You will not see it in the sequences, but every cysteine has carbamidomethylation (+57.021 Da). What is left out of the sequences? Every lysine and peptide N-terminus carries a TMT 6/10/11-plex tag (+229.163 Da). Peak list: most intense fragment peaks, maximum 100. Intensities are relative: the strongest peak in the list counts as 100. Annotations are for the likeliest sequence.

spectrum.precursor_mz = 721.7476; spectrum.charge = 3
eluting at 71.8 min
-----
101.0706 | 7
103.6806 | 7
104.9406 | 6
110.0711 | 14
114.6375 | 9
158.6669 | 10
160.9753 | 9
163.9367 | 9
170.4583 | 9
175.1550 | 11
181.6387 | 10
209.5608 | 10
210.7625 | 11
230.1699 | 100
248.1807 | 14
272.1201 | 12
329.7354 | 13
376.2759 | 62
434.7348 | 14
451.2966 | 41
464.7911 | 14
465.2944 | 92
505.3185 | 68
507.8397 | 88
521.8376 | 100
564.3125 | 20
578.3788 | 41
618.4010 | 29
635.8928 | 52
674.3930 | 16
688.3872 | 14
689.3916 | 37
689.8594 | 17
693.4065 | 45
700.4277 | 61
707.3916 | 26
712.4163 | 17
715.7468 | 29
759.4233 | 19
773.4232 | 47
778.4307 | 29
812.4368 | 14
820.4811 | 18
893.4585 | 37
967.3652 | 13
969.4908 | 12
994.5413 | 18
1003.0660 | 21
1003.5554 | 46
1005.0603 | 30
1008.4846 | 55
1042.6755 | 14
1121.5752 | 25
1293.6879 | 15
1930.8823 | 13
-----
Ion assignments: {"intact tag": 230.1699, "b2++": 329.7354, "y1": 376.2759, "b5++": 465.2944, "y2": 505.3185, "b6++": 521.8376, "b7++": 578.3788, "y3": 618.4010, "b8++": 635.8928, "b9++": 693.4065, "prec-H2O+++": 715.7468, "b10++": 773.4232, "y4": 778.4307, "y5": 893.4585, "y6": 1008.4846, "b6": 1042.6755, "y7": 1121.5752}
Call: KAPSSLIDDCIEK
Confidence: 99%
Could also be: nothing close
PTMs: only the fixed ones
Elemental formula: C86[13C]12H166N19[15N]3O29S
Calculated mass: 2162.2225 Da
Precursor mass error: -0.7 ppm
Share of listed intensity explained: 53%
Bond coverage: 9 of 12
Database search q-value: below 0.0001
Source protein: TBC1 domain family member 4 (TBC1D4, A0ABI7W380)
Observed mass: 2162.221 Da
Order taken from the database: K1-A2, P3-S5

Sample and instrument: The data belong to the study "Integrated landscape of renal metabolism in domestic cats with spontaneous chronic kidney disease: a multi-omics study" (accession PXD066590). Sample: Felis catus. Digestion was done with trypsin. The peptides were measured on Orbitrap Fusion Lumos.